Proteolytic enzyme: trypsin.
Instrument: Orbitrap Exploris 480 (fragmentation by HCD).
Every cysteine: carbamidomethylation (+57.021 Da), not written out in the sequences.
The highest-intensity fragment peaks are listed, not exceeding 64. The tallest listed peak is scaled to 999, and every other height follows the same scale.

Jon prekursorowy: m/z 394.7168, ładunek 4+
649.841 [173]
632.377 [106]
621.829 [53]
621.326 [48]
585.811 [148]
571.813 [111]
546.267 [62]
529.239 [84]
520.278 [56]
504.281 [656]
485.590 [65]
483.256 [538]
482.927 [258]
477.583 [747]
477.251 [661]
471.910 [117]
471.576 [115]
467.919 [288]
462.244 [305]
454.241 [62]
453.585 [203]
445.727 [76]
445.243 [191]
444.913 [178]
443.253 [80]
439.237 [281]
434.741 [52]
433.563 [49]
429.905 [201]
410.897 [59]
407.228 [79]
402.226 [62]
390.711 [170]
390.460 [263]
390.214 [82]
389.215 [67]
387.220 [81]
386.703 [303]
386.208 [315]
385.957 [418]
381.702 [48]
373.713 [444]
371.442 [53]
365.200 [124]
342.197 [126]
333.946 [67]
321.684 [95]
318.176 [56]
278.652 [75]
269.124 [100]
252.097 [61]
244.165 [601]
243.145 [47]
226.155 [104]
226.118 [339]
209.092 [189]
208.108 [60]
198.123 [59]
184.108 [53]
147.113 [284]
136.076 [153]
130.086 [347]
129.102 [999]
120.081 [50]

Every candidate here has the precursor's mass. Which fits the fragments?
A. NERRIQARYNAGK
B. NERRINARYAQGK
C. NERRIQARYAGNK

C = NERRIQARYAGNK.

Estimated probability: 99%
Ions assigned:
  129.102 y1-H2O
  130.086 y1-NH3
  136.076 Y immonium
  147.113 y1
  243.145 y2-H2O
  278.652 b4²⁺
  318.176 y3
  333.946 y11⁴⁺
  342.197 b8³⁺
  381.702 y7-NH3²⁺
  389.215 y4
  390.214 y7²⁺
  390.460 precursor-NH3⁴⁺
  390.711 b6-NH3²⁺
  434.741 b7²⁺
  439.237 b11³⁺
  445.727 y8-NH3²⁺
  454.241 y8²⁺
  462.244 int(ARYA)
  477.251 b12³⁺
  477.583 b12³⁺ 13C
  504.281 b8-NH3²⁺
  585.811 b9-NH3²⁺
  621.326 b10-NH3²⁺
  621.829 b10-NH3²⁺ 13C
  649.841 b11-NH3²⁺